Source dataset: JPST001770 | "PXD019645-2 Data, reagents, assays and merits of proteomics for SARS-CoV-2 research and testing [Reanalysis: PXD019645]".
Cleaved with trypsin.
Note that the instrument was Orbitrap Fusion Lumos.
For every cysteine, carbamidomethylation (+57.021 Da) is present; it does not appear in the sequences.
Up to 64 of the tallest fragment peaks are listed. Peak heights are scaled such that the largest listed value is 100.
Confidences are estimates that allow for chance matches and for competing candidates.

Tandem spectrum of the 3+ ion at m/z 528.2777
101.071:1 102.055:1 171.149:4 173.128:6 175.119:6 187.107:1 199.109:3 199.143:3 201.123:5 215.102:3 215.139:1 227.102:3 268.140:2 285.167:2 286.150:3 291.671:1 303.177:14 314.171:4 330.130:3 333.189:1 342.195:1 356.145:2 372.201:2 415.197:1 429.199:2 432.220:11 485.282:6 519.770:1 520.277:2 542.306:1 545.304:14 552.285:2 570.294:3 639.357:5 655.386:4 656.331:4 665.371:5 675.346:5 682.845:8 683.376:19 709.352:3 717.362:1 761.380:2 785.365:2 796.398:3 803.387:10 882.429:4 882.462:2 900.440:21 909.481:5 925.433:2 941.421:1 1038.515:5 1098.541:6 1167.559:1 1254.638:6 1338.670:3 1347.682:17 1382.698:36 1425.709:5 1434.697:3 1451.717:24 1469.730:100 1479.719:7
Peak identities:
- y1 +R, 175.12
- y2 +Q, 303.18
- y3 +E, 432.22
- y4 +L, 545.30
- y6 +EE, 803.39
- y7 +P, 900.44
- y9 +PT, 1098.54
- y10 +R, 1254.64
- y11 +Q, 1382.70
- y12 +S, 1469.73
- b2 +LS, 201.12
- b4 +QR, 485.28
- b5^2+ +P, 291.67
- b6 +T, 683.38
- b6^2+, 342.20
- b8 +PE, 909.48
- b9 +E, 1038.52
- y2-H2O, 285.17
- y2-NH3, 286.15
- y3-NH3, 415.20
- y5-H2O, 656.33
- y7-H2O, 882.43
- y11-H2O^2+, 682.85
- y12-H2O, 1451.72
- b6-H2O, 665.37
- b6-H2O^2+, 333.19
- a2, 173.13
- a6, 655.39
- internal PT, 199.11
- internal PE, 227.10
- internal PEE, 356.15
- internal SQR, 372.20
- Q immonium, 101.07
- E immonium, 102.06
Likeliest peptide: LSQRPTPEELEQR
ID confidence: high, 99%
Modified residues: none
Chemical formula: C66H111N21O24
Calculated mass: 1581.8111 Da
Share of listed intensity explained: 78%
Observed mass: 1581.811 Da